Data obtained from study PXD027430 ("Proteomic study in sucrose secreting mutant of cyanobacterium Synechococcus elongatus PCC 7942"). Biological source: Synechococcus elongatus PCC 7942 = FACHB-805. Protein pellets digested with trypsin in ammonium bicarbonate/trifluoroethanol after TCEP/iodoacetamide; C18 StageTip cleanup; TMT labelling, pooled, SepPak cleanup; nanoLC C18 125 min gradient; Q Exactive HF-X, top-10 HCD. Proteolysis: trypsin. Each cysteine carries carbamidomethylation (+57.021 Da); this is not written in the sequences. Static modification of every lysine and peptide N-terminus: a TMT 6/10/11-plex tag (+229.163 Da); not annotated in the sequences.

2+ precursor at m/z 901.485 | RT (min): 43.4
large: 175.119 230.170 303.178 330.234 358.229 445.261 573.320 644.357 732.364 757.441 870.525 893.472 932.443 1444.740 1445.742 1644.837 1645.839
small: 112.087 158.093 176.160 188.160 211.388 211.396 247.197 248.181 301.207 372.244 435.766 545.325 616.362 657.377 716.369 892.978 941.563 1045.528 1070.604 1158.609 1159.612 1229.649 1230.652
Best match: QSQALIAEAQTEAGR - 99%
Modifications: only the fixed ones
Monoisotopic mass: 1800.9533 Da
Intensity explained: 77%
Cleavages seen: 10 of 14
Source protein: ATP synthase subunit b' (atpF2, Q31RF4)
Residues: 90-104
Precursor neutral mass: 1800.955 Da
Peak annotations:
  112.09 imm(R-NH3)
  158.09 y1-NH3
  175.12 y1
  230.17 intact tag
  303.18 y3
  330.23 a1
  358.23 b1
  445.26 b2
  545.33 a3
  573.32 b3
  616.36 a4
  644.36 b4
  732.36 y7
  757.44 b5
  870.53 b6
  892.98 parent-NH3++
  893.47 parent-NH3++ isotope
  932.44 y9
  941.56 b7
  1045.53 y10
  1070.60 b8
  1158.61 y11
  1159.61 y11 isotope
  1229.65 y12
  1230.65 y12 isotope
  1444.74 y14
  1445.74 y14 isotope